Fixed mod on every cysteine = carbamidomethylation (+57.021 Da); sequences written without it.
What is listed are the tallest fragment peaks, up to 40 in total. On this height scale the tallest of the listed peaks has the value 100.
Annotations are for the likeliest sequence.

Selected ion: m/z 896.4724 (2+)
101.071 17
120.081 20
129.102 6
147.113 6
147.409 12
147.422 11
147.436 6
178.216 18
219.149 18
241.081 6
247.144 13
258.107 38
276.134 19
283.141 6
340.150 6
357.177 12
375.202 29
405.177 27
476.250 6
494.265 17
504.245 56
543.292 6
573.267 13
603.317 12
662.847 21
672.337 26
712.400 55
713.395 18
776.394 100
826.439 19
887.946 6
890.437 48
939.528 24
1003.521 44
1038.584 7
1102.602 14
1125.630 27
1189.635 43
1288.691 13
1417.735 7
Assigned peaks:
147.113: y1
494.265: y4
776.394: y7
890.437: y8
1003.521: y9
1102.602: y10
1189.635: y11
1288.691: y12
1417.735: y13
247.144: b2
375.202: b3
504.245: b4
603.317: b5
129.102: y1-H2O
476.250: y4-H2O
712.400: y7-CH4SO
826.439: y8-CH4SO
939.528: y9-CH4SO
1038.584: y10-CH4SO
543.292: y10-NH3^2+
1125.630: y11-CH4SO
672.337: b6-H2O
219.149: a2
887.946: precursor-NH3^2+
258.107: QE internal
276.134: FQ internal
283.141: PGQ internal
357.177: QEV internal
405.177: FQE internal
101.071: immonium Q
120.081: immonium F
713.395: y7-CH4SO isotope
Candidate sequences:
* VFQEVSVLNPGQSM[Oxidation]IK	secure
Mods: oxidation on M14
Precursor mass error: +3.7 ppm
Matched intensity: 89%
Bonds covered: 10 of 15
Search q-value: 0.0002
Precursor neutral mass: 1790.930 Da
Peptide ends: one end was not made by the enzyme
Order taken from the database: V1-F2, P10-Q12, S13-I15

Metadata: Acquisition: HCD on Orbitrap Fusion ETD. The sample consists of synthetic peptides.